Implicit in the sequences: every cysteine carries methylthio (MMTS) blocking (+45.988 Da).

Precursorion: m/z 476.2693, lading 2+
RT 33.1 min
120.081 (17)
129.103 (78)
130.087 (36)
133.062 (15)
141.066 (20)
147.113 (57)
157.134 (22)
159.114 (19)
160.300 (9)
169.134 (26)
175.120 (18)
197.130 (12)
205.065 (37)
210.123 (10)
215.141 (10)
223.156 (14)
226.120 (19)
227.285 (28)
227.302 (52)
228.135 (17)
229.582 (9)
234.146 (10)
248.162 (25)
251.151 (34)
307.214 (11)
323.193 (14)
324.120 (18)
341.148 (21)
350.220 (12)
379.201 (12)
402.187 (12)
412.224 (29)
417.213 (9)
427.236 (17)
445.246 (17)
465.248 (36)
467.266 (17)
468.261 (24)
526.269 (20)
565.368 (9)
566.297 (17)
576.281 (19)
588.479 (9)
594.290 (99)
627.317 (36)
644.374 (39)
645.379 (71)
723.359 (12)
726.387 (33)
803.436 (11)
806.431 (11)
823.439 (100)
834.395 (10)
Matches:
- KPVTFMTK: confident
Modified residues: none
Elemental formula: C44H74N10O11S
Calculated mass: 950.5259 Da
Precursor error: -2.0 ppm
Intensity explained: 36%
Bond coverage: 7 of 7
Measured neutral mass: 950.524 Da
Fragment assignments:
  147.113 y1 +K
  248.162 y2 +T
  379.201 y3 +M
  526.269 y4 +F
  627.317 y5 +T
  726.387 y6 +V
  823.439 y7 +P
  412.224 y7²⁺
  129.103 y1-H2O
  130.087 y1-NH3
  307.214 b3-H2O
  467.266 precursor-H2O²⁺
  445.246 internal PVTF
  120.081 Imm-F

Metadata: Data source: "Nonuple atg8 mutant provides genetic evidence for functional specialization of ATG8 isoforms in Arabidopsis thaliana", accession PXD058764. In terms of species, the sample is from Arabidopsis thaliana. Protein cleavage by trypsin. Instrument: Orbitrap Exploris 480 (fragmentation by HCD).